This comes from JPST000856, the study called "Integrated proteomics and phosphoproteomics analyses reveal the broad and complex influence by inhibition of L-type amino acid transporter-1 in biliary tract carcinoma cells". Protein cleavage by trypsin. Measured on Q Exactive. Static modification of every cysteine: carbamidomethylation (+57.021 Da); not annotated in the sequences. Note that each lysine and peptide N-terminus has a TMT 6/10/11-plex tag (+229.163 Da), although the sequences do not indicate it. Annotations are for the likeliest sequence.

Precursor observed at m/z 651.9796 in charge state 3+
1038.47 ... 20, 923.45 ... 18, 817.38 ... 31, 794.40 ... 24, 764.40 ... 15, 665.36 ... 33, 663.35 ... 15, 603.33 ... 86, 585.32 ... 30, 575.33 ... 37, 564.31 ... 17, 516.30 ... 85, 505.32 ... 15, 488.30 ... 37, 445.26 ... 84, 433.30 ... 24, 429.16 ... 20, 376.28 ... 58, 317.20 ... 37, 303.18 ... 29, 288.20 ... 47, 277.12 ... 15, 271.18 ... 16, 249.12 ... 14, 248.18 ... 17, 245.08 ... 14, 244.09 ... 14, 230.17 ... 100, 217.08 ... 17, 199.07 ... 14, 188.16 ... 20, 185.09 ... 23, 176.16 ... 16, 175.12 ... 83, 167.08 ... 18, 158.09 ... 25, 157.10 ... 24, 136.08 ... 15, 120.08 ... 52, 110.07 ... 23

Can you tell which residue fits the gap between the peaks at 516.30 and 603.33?
The peaks are 87.03 apart, matching serine (S) with residue mass 87.03.

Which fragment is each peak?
[(175.12, "y1"), (288.20, "y2"), (564.31, "y4"), (665.36, "y5"), (794.40, "y6"), (923.45, "y7"), (1038.47, "y8"), (317.20, "b1"), (445.26, "b2"), (516.30, "b3"), (603.33, "b4"), (158.09, "y1-NH3"), (271.18, "y2-NH3"), (585.32, "b4-H2O"), (488.30, "a3"), (575.33, "a4"), (157.10, "SP-CO internal"), (167.08, "SP-H2O internal"), (185.09, "SP internal"), (199.07, "SE-H2O internal"), (217.08, "SE internal"), (245.08, "ED internal"), (249.12, "TF internal"), (277.12, "FE internal"), (429.16, "PSED internal"), (120.08, "Imm-F"), (230.17, "tag ion")]

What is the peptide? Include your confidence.
1. SQASPSEDEETFELR: 99%